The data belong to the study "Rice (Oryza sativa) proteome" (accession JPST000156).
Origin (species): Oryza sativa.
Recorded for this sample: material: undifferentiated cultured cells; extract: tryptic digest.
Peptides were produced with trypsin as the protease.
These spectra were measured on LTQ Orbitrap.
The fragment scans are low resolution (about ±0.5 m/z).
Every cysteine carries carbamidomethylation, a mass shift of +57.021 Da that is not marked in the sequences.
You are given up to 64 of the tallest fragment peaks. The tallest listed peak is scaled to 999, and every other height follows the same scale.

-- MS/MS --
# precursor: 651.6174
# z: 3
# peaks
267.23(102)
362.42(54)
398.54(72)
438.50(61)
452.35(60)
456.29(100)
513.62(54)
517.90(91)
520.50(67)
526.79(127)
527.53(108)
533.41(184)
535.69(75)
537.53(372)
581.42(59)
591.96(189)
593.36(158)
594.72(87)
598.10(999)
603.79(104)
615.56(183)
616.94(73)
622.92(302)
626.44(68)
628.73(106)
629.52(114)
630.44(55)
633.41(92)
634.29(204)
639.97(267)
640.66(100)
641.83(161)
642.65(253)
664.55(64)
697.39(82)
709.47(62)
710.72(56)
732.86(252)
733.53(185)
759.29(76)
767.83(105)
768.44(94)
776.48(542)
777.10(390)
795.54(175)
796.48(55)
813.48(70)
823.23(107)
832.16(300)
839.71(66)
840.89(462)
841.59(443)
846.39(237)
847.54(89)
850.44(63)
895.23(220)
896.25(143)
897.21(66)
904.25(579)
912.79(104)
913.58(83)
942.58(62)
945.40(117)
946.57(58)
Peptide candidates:
- SGQESHAACTEFDRTEK (near certain, 99%)
Error: -1.4 ppm | Share of listed intensity explained: 32% | Bonds covered: 11 of 16 | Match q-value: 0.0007 | Neutral mass: 1951.830 Da | Stretches of unproven order: C9-E11, F12-D13, R14-E16
Matched peaks:
ion	m/z
y4++	267.23
y4+	533.41
y9++	593.36
y15+++	603.79
y16+++	622.92
b6+	626.44
y10++	628.73
y11++	664.55
b7+	697.39
y12++	732.86
b8+	768.44
y13++	776.48
y6+	795.54
y6+ isotope	796.48
y14++	840.89
b16++	904.25